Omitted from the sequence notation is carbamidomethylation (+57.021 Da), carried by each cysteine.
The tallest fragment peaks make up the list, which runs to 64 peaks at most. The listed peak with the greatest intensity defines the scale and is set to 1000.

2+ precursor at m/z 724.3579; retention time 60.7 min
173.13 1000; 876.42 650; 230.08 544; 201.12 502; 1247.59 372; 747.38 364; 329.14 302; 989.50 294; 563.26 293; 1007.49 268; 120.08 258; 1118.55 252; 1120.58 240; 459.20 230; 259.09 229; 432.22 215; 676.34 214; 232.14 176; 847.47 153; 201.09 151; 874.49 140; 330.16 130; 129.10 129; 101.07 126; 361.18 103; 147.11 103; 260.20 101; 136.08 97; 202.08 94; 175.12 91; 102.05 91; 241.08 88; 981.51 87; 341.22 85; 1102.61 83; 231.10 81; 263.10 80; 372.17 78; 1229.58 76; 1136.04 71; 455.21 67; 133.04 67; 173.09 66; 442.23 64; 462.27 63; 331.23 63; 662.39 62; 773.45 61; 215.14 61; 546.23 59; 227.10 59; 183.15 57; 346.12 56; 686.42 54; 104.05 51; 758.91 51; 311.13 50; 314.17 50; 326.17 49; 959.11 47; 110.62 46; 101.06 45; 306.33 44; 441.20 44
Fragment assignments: y1 +R (175.12) | y2 +G (232.14) | y3 +E (361.18) | y4 +A (432.22) | y5 +M (563.26) | y6 +L (676.34) | y7 +A (747.38) | y8 +E (876.42) | y9 +I (989.50) | y10 +E (1118.55) | y11 +E (1247.59) | b2 +TV (201.12) | b3 +E (330.16) | b4 +E (459.20) | y5-NH3 (546.23) | y11-H2O (1229.58) | b4-H2O (441.20) | a2 (173.13) | int. EA-CO (173.09) | int. EA (201.09) | int. EE-CO (231.10) | int. EE-H2O (241.08) | int. EE (259.09) | int. IEA (314.17) | int. EEI (372.17) | imm E (102.05) | imm M (104.05)
Best hit: TVEEIEALMAEGR
How sure: 99%
Lower-ranked matches: nothing close
Modified residues: none
Error: -0.8 ppm
Backbone bonds with an ion: 11 of 12
Measured neutral mass: 1446.701 Da
Residues the ladder does not order: T1-V2

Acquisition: The sample derives from Actinia fragacea. Recorded for this sample: extract: SDT buffer protein extract, trypsin digest. Protein cleavage by trypsin. MS used: Q Exactive HF.